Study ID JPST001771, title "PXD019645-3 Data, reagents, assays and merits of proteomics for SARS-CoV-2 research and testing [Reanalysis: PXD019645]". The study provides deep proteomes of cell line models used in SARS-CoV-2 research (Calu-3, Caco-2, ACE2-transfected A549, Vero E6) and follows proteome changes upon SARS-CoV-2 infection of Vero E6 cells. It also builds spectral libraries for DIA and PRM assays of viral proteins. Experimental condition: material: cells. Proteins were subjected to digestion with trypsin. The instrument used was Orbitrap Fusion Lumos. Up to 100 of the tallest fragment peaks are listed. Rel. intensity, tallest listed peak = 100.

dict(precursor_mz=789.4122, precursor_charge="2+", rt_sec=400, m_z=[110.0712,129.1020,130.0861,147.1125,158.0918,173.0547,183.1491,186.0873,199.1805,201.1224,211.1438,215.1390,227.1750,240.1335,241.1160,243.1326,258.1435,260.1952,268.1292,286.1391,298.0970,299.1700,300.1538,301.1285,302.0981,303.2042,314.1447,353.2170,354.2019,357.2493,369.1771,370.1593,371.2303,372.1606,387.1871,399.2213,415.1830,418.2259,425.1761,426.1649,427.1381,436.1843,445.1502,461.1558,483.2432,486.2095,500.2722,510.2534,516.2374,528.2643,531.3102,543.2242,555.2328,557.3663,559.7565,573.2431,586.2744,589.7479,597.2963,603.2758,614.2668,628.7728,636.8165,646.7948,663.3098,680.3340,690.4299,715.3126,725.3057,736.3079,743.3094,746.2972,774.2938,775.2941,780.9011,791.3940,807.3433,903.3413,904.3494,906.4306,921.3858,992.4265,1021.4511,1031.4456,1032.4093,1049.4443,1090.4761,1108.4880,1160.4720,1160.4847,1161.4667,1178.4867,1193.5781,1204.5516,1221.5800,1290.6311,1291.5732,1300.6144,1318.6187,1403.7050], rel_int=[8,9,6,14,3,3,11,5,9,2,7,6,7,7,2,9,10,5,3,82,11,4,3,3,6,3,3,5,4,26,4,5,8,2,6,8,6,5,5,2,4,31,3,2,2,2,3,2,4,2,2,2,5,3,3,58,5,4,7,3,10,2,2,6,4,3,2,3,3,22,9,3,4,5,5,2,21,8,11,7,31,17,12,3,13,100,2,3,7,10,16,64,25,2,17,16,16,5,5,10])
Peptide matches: {"RETEFKDDSLPIK": "90%"}
Modifications: none
Molecular formula: C69H112N18O24
Explained intensity: 18%
Bonds covered: 9 of 12
Stretches of unproven order: R1-E4
Peak annotations:
129.1020,y1-18
130.0861,y1-17
147.1125,y1
260.1952,y2
357.2493,y3
516.2374,b4
557.3663,y5
663.3098,b5
780.9011,prec-17^2
791.3940,b6
906.4306,b7
1021.4511,b8
1090.4761,b9-18
1108.4880,b9
1193.5781,a10
1204.5516,b10-17
1221.5800,b10
1290.6311,a11
1300.6144,b11-18
1318.6187,b11
1403.7050,y12-18